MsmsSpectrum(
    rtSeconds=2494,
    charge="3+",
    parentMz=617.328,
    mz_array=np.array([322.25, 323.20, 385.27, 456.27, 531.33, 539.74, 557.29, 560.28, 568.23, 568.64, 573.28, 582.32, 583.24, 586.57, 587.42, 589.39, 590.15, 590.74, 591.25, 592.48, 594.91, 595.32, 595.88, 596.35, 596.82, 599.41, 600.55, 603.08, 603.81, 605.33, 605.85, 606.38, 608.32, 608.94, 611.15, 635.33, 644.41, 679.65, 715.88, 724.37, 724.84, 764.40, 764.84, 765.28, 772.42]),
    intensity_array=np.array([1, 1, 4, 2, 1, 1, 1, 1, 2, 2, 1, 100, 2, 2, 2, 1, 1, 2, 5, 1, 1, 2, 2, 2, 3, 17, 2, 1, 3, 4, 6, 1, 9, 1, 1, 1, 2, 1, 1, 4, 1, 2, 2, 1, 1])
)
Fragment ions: 385.27 [y(3)], 644.41 [y(6)], 608.32 [y(12)(2+)], 603.81 [b(10)(2+)], 599.41 [y(12)-H2O(2+)], 724.37 [b(13)-H2O(2+)]
Suggested sequence: [+304.2071]-ASTANTNNGASTAPLR, fairly high
Theoretical neutral mass: 1848.9614 Da; Share of listed intensity explained: 19%; Cleavages seen: 3 of 15; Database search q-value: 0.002; Protein: DNA-directed RNA polymerase subunit beta (rpoB, A0A291QE99); Order taken from the database: A1-A4, N5-A10, S11-A13, P14-R16

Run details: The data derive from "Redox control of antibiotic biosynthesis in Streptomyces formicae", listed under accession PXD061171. The origin of the sample is Streptomyces formicae. Protein digestion was performed with trypsin. Acquired on Orbitrap Eclipse with CID. Fragment m/z values are accurate only to about 0.5.